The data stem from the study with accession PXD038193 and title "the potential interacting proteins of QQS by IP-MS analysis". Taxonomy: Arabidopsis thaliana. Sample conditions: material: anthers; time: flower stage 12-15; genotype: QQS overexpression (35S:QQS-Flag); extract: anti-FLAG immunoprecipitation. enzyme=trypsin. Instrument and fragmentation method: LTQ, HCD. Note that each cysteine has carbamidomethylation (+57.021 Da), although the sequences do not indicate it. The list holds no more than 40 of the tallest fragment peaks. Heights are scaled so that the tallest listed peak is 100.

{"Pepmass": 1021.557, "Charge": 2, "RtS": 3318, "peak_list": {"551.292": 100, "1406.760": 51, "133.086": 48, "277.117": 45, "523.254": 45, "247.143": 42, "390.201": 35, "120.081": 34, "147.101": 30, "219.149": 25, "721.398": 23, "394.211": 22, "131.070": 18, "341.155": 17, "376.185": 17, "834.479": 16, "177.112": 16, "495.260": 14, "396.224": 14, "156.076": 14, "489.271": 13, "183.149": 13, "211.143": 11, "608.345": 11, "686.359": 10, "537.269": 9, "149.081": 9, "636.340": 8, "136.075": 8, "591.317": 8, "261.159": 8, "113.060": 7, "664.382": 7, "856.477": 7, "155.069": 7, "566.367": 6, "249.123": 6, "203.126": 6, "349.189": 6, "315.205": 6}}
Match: FVFELPTSTSVLGLPIGQH (near certain, 99%)
Mods: none
Chemical formula: C96H148N22O27
Calculated monoisotopic mass: 2041.0884 Da
Explained intensity: 73%
Bonds covered: 10 of 18
Peptide ends: one end was not made by the enzyme
Order not shown by the fragments: F1-V2, P6-V11, P15-I16, G17-Q18
Interpreted peaks:
- y1, 156.076
- y3, 341.155
- y5, 551.292
- y6, 664.382
- y7, 721.398
- y8, 834.479
- y14, 1406.760
- b2, 247.143
- b3, 394.211
- b4, 523.254
- b5, 636.340
- a2, 219.149
- a4, 495.260
- a5, 608.345
- int(LP-CO), 183.149
- int(LP), 211.143
- int(FE-CO), 249.123
- int(FE), 277.117
- int(VFE), 376.185
- int(FEL), 390.201
- int(PIGQ), 396.224
- int(VFEL), 489.271
- Imm-F, 120.081